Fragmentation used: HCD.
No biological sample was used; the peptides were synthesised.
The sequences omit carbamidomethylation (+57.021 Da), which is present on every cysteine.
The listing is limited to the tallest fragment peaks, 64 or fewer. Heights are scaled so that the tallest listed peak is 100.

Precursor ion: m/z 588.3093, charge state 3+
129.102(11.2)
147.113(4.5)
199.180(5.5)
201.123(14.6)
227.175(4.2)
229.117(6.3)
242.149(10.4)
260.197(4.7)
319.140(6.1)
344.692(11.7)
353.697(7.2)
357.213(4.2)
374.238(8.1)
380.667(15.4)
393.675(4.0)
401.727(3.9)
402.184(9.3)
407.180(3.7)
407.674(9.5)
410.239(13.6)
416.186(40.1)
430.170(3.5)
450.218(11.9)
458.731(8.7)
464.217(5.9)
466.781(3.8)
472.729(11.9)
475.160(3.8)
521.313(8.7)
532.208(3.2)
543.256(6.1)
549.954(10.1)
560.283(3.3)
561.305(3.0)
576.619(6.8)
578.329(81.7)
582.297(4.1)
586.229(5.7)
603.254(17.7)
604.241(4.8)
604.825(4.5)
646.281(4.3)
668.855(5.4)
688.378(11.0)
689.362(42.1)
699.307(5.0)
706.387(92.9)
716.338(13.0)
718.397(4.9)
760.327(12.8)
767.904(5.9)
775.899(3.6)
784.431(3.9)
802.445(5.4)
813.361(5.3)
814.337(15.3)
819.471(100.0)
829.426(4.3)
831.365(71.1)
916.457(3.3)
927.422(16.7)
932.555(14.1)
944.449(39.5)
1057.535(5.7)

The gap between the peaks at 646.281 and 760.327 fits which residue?
The gap equals 114.046 and corresponds to asparagine (N), which has a residue mass of 114.043.

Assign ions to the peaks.
129.102 [y1-H2O], 147.113 [y1], 199.180 [internal-LL-CO], 201.123 [a2], 227.175 [internal-LL], 229.117 [b2], 242.149 [internal-LQ], 260.197 [y2], 319.140 [internal-GFN], 353.697 [y6^2+], 357.213 [b3], 374.238 [y3], 380.667 [b6^2+], 401.727 [y7-NH3^2+], 407.180 [b7-H2O^2+], 407.674 [b7-NH3^2+], 410.239 [y7^2+], 416.186 [b7^2+], 464.217 [b8-NH3^2+], 466.781 [y8^2+], 472.729 [b8^2+], 475.160 [internal-CENA], 561.305 [y5-NH3], 578.329 [y5], 646.281 [b5], 689.362 [y6-NH3], 706.387 [y6], 760.327 [b6], 767.904 [y13^2+], 802.445 [y7-NH3], 813.361 [b7-H2O], 814.337 [b7-NH3], 819.471 [y7], 831.365 [b7], 916.457 [a8], 927.422 [b8-NH3], 932.555 [y8], 944.449 [b8], 1057.535 [b9]

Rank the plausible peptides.
* DLKCENALLQGFNLK: 99%

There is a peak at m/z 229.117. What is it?
m/z 229.117 is labelled b2, which refers to the first 2 residues (DL), charge 1+.

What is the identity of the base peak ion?
At m/z 819.471: y7, corresponding to the last 7 residues (LQGFNLK), charge 1+.

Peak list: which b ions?
b2, b3, b5, b6, b7, b8 and b9.